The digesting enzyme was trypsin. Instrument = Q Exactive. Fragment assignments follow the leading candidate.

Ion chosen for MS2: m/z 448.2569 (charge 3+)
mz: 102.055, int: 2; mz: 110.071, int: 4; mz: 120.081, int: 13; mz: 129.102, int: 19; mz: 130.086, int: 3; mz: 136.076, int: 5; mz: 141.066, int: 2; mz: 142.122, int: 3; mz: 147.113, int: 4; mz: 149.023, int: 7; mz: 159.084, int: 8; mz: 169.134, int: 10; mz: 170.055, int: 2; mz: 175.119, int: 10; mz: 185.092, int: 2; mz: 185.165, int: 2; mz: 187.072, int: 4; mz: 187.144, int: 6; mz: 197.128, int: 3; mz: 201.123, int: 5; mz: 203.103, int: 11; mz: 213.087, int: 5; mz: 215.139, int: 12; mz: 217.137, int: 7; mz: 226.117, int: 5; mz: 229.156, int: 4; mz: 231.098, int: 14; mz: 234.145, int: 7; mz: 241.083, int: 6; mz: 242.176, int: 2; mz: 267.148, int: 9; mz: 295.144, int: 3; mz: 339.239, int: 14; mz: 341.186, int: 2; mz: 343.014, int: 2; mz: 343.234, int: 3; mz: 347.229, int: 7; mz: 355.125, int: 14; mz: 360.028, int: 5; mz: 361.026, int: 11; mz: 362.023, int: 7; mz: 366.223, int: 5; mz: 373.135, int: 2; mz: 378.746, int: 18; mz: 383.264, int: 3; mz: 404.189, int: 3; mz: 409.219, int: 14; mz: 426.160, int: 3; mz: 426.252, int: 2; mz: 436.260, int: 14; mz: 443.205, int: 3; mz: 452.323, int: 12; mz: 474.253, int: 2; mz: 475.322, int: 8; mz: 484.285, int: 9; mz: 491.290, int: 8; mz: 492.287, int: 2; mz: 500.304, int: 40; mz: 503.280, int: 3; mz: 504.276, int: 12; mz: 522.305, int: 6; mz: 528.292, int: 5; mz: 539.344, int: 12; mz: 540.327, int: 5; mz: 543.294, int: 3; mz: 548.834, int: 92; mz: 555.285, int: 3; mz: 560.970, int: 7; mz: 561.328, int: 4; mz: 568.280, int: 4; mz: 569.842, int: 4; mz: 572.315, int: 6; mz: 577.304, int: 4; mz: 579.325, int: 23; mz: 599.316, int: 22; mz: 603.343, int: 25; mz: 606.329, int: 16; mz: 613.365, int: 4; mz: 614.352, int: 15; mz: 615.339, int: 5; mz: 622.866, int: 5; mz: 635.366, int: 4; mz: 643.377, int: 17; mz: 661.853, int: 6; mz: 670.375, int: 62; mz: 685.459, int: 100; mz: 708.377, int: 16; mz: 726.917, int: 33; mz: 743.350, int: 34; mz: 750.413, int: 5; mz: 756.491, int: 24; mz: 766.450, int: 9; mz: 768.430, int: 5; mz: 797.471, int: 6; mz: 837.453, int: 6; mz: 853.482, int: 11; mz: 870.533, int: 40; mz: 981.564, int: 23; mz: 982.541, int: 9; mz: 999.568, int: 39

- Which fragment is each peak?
  imm E 102.055
y1-H2O 129.102
y1-NH3 130.086
y1 147.113
a2 187.144
b2-H2O 197.128
b2 215.139
y4-H2O^2 229.156
y2 234.145
int(PLK) 339.239
y6^2 343.234
y3 347.229
int(EEN-H2O) 355.125
int(EEN) 373.135
y7^2 378.746
int(PLKL) 452.323
y4 475.322
y9-H2O^2 491.290
y9^2 500.304
y11-H2O^2 606.329
y11^2 615.339
y6 685.459
y7 756.491
y8 870.533
y9-H2O 981.564
y9-NH3 982.541
y9 999.568

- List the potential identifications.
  {"ITEENAPLKLSK": "very strong, 99%"}

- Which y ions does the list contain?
  y1, y2, y3, y4, y6, y7, y8, y9 and y11.

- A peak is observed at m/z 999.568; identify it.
  Identity of m/z 999.568: y9 - the last 9 residues (ENAPLKLSK), charge 1+.

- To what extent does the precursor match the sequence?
  The calculated m/z is 448.2574, so the error is -1.1 ppm.

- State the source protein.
  Alpha-1-antitrypsin 1-2 (Serpina1b, P22599), residues 339 to 350 (shared; other genes: 1).